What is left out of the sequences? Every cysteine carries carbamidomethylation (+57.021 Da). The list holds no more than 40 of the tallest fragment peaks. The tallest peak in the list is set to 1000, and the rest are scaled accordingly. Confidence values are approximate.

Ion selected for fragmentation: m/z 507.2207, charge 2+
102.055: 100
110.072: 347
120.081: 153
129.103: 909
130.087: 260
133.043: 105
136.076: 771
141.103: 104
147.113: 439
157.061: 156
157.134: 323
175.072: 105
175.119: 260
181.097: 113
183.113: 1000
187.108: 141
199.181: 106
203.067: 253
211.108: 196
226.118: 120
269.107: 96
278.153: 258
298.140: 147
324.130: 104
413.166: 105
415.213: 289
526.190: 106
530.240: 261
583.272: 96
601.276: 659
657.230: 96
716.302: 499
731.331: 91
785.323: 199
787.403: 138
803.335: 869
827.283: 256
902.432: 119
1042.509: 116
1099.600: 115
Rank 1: (pyro)-QVSDADHMK
Confidence in the match: 99%
PTMs: cyclisation to pyroglutamate on the N-terminus
Calculated mass: 1012.4284 Da
Precursor mass error: -1.5 ppm
Explained intensity: 68%
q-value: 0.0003
Order not shown by the fragments: Q1-V2
Explained peaks: 147.11 = y1; 278.15 = y2; 415.21 = y3; 530.24 = y4; 601.28 = y5; 716.30 = y6; 803.34 = y7; 211.11 = b2; 298.14 = b3; 413.17 = b4; 129.10 = y1-H2O; 130.09 = y1-NH3; 583.27 = y5-H2O; 785.32 = y7-H2O; 183.11 = a2; 175.07 = internal SD-CO; 187.11 = internal VS; 203.07 = internal SD; 269.11 = internal HM; 324.13 = internal ADH; 110.07 = H immonium

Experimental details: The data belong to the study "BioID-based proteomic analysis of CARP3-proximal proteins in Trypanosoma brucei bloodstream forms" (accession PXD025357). This one is from Trypanosoma brucei. The study asks which proteins lie close to the flagellar tip protein CARP3, which is needed for social motility and tsetse fly salivary gland colonization in Trypanosoma brucei. Experimental condition: material: cells; time: bloodstream form. The digest was prepared with trypsin. MS/MS acquired on Q Exactive. Note that fragments of known charge are reported as if singly charged.